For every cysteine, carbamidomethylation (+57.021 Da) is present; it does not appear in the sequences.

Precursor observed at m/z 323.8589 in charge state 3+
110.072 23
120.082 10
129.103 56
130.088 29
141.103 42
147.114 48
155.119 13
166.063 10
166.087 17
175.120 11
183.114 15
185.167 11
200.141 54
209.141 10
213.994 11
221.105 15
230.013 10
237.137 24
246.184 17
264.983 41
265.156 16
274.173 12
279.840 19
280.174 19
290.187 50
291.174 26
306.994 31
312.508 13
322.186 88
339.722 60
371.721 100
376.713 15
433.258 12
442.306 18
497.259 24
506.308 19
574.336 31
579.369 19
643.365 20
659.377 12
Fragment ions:
- 147.114: y1 +K
- 246.184: y2 +V
- 506.308: y4 +M[Oxidation]L
- 643.365: y5 +H
- 322.186: y5^2+
- 371.721: y6^2+ +V
- 129.103: y1-H2O
- 130.088: y1-NH3
- 442.306: y4-CH4SO
- 579.369: y5-CH4SO
- 290.187: y5-CH4SO^2+
- 339.722: y6-CH4SO^2+
- 200.141: a2
- 497.259: internal IVHM[Oxidation]
- 110.072: immonium H
First choice: NIVHM[Oxidation]LVK
Match probability: 0.99
Formula: C43H76N12O11S
Calculated mass: 968.5477 Da
Explained intensity: 59%
Source protein: Kinesin-associated protein 3 (KIFAP3, Q92845)
Location: 303-310
Precursor neutral mass: 968.555 Da
Order not shown by the fragments: N1-I2, M5-L6

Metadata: The analysed material came from Homo sapiens. The sample was digested using trypsin. Dissociation method: HCD.